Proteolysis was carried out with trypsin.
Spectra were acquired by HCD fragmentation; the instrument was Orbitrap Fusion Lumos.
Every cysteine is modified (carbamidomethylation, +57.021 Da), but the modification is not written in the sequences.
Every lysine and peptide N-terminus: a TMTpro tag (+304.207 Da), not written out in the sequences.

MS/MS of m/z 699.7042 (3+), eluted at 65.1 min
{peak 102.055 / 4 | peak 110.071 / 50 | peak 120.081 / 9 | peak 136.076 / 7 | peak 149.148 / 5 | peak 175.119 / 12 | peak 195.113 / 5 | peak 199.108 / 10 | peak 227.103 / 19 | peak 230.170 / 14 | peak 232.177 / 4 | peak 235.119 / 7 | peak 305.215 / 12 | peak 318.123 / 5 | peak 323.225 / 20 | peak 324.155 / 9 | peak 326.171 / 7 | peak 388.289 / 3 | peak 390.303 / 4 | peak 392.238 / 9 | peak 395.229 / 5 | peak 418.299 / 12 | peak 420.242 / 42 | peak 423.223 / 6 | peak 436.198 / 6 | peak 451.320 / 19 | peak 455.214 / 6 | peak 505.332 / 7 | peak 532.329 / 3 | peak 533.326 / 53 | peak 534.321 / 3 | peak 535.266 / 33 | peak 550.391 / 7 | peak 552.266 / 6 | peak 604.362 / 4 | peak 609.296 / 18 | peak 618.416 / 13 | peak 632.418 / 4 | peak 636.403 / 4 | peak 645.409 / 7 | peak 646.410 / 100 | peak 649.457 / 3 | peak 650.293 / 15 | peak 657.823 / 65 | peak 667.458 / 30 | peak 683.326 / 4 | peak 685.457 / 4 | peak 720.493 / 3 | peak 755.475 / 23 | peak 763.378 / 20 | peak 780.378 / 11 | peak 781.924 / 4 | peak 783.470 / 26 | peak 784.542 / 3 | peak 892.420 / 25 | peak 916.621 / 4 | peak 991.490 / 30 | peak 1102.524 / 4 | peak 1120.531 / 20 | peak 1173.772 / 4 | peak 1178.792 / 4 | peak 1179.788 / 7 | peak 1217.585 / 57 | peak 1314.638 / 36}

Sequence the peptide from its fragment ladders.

The 3+ precursor at m/z 699.7042 corresponds to a neutral mass of 2096.091 Da.

For the y series, read from the C-terminus and start from water plus a proton (19.018):
y1 175.119: +156.101 = R
y3 436.198: +261.079 = possibly C(+57.02) + T, or M(+15.99) + N (order not shown)
y4 535.266: +99.068 = V
y5 650.293: +115.027 = D
y6 763.378: +113.085 = L/I
y7 892.420: +129.042 = E
y8 991.490: +99.070 = V
y9 1120.531: +129.041 = E
y10 1217.585: +97.054 = P
y11 1314.638: +97.053 = P
From: last y ion; to: whole peptide (MH+); difference: 782.46 = an unread stretch

Series: b; read from: N-terminus; start: a proton (1.007):
b1 420.242: +419.235 = D with the terminal +304.21
b2 533.326: +113.084 = L/I
b3 646.410: +113.084 = L/I
b4 783.470: +137.060 = H

From these steps alone: DLLHPPEVELDV{261.079}R. Read L as L or I.

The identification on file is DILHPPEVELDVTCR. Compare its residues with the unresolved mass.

- TC(cam): calculated 261.078, observed 261.079
Whole peptide: calculated 2096.090 Da, measured 2096.091.

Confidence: 0.99
Peak annotations:
| m/z | ion |
|---|---|
| 102.055 | E immonium |
| 110.071 | H immonium |
| 175.119 | y1+ |
| 195.113 | int(PP) |
| 199.108 | int(PE-CO) |
| 227.103 | int(PE) |
| 235.119 | int(HP) |
| 305.215 | cleaved tag |
| 318.123 | y2-NH3+ |
| 324.155 | int(PPE) |
| 326.171 | int(PEV) |
| 392.238 | b4++ |
| 420.242 | b1+ |
| 423.223 | int(PPEV) |
| 436.198 | y3+ |
| 455.214 | int(PEVE) |
| 505.332 | a2+ |
| 533.326 | b2+ |
| 535.266 | y4+ |
| 552.266 | int(PPEVE) |
| 609.296 | y10++ |
| 618.416 | a3+ |
| 646.410 | b3+ |
| 650.293 | y5+ |
| 657.823 | y11++ |
| 683.326 | int(PEVELD) |
| 755.475 | a4+ |
| 763.378 | y6+ |
| 781.924 | b11++ |
| 783.470 | b4+ |
| 892.420 | y7+ |
| 991.490 | y8+ |
| 1102.524 | y9-H2O+ |
| 1120.531 | y9+ |
| 1217.585 | y10+ |
| 1314.638 | y11+ |